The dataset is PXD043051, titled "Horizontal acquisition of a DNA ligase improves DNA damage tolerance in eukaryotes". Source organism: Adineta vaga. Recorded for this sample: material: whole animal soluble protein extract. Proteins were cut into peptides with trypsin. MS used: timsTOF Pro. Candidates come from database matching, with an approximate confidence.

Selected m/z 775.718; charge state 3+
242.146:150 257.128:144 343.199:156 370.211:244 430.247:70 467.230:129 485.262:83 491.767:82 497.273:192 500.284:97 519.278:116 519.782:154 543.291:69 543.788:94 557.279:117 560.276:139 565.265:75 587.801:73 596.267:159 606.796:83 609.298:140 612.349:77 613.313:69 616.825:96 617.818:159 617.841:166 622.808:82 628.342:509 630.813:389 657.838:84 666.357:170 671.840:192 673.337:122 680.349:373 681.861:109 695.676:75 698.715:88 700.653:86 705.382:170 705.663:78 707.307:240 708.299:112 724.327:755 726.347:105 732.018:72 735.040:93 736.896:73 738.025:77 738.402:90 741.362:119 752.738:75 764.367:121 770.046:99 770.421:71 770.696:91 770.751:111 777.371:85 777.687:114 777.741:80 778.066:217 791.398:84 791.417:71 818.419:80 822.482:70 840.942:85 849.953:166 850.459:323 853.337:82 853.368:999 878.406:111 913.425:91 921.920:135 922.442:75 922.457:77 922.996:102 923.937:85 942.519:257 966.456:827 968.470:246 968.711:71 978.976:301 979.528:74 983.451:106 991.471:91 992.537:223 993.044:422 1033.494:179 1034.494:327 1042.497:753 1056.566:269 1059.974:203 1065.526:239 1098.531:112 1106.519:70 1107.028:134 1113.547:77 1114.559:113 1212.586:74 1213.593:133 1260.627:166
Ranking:
* LQQLFNHTMFVLEQEEYR | 0.99
PTMs: none | Formula: C105H157N27O31S | Monoisotopic mass: 2324.1260 Da | Share of listed intensity explained: 42% | Bonds covered: 12 of 17 | Observed mass: 2324.132 Da
Assignments: 467.23 y(3) +EYR, 596.27 y(4) +E, 724.33 y(5) +Q, 853.37 y(6) +E, 966.46 y(7) +L, 1065.53 y(8) +V, 1212.59 y(9) +F, 606.80 y(9)++, 921.92 y(14)++, 1042.50 y(16)++ +QL, 1106.52 y(17)++ +Q, 738.03 y(17)+++, 242.15 b(2) +LQ, 370.21 b(3) +Q, 491.77 b(8)++, 1113.55 b(9) +M, 557.28 b(9)++, 1260.63 b(10) +F, 630.81 b(10)++, 680.35 b(11)++ +V, 736.90 b(12)++ +L, 707.31 y(5)-NH3, 913.43 y(14)-NH3++, 1033.49 y(16)-H2O++, 612.35 b(5)-H2O, 671.84 b(11)-NH3++, 770.05 p-NH3+++, 1107.03 y(17)++ M+1